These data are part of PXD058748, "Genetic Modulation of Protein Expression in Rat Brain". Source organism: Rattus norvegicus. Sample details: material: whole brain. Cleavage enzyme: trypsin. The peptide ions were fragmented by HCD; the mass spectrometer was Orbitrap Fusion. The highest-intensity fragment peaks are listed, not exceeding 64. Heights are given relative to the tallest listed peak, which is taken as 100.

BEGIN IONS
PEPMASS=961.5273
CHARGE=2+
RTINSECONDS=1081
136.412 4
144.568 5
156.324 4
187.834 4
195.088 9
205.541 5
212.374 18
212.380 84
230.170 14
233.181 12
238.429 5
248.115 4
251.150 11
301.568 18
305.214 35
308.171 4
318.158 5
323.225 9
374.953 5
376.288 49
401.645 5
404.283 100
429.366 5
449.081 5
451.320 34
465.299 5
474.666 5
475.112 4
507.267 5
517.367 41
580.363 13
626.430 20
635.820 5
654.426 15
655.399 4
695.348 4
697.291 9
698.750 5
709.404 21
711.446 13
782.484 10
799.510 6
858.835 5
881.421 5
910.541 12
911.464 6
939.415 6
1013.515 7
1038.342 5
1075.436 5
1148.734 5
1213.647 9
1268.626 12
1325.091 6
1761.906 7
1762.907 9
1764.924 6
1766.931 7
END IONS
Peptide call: [TMTpro]-VLHGAQTSDEEK[TMTpro] (0.99)
Chemical formula: C70[13C]14H138N18[15N]4O28
Theoretical neutral mass: 1921.0402 Da
Bonds covered: 10 of 11
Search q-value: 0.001
Protein: SRA stem-loop-interacting RNA-binding protein, mitochondrial (Slirp, D4A4W6)
Residues: 143-154
Protein's organism: Rattus norvegicus
Observed mass: 1921.040 Da
Interpreted peaks: int(HG) (195.09), int(LH) (251.15), cleaved tag (305.21), int(LHG) (308.17), a1 (376.29), b1 (404.28), y1 (451.32), b2 (517.37), y2 (580.36), a3 (626.43), b3 (654.43), y3 (709.40), b4 (711.45), b5 (782.48), b6 (910.54), y5 (911.46), b9 (1213.65), y9 (1268.63)